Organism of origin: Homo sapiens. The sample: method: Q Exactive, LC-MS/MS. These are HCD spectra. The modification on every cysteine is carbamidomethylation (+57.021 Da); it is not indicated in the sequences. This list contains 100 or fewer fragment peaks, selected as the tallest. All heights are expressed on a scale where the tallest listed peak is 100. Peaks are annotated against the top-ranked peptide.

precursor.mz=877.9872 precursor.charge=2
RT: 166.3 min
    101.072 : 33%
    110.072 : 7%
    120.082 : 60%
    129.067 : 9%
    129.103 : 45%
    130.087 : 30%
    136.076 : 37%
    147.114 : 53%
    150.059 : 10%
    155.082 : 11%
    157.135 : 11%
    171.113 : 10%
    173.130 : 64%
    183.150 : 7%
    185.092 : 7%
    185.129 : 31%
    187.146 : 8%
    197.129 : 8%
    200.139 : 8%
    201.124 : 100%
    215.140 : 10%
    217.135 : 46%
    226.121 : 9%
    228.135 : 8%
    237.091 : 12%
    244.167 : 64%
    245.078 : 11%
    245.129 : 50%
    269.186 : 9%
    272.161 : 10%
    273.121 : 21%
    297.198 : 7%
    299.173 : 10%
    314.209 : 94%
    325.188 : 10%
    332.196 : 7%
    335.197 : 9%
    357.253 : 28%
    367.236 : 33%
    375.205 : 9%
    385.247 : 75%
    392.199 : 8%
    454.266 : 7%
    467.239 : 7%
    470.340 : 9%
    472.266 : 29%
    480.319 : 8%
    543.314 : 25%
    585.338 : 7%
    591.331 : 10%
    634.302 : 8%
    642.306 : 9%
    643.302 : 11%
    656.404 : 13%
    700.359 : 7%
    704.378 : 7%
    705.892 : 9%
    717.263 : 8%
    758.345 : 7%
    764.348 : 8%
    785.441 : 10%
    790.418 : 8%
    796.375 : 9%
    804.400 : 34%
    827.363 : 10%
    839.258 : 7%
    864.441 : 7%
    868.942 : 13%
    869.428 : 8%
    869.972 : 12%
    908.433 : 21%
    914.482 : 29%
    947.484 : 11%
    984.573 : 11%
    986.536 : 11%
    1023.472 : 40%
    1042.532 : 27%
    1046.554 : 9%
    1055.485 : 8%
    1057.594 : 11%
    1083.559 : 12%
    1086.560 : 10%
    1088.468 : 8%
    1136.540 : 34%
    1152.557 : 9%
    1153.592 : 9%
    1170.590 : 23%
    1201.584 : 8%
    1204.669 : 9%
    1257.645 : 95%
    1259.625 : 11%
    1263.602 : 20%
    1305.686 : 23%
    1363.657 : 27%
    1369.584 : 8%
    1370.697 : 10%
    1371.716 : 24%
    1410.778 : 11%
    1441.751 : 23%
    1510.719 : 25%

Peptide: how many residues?
Residue count: 16.

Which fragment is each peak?
147.114 y(1); 244.167 y(2); 357.253 y(3); 543.314 y(5); 656.404 y(6); 785.441 y(7); 914.482 y(8); 1042.532 y(9); 1170.590 y(10); 1257.645 y(11); 1370.697 y(12); 1441.751 y(13); 201.124 b(2); 314.209 b(3); 385.247 b(4); 129.103 y(1)-H2O; 130.087 y(1)-NH3; 454.266 y(4)-H2O; 1153.592 y(10)-NH3; 367.236 b(4)-H2O; 480.319 b(5)-H2O; 173.130 a(2); 157.135 LA-CO internal; 185.129 LA internal; 272.161 ALS internal; 101.072 Q immonium

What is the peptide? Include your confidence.
  SLLALSQQEELADLPK | confident

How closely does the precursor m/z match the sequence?
Since the calculated m/z is 877.9804, the error works out to +7.8 ppm.

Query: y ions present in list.
y1, y2, y3, y5, y6, y7, y8, y9, y10, y11, y12 and y13.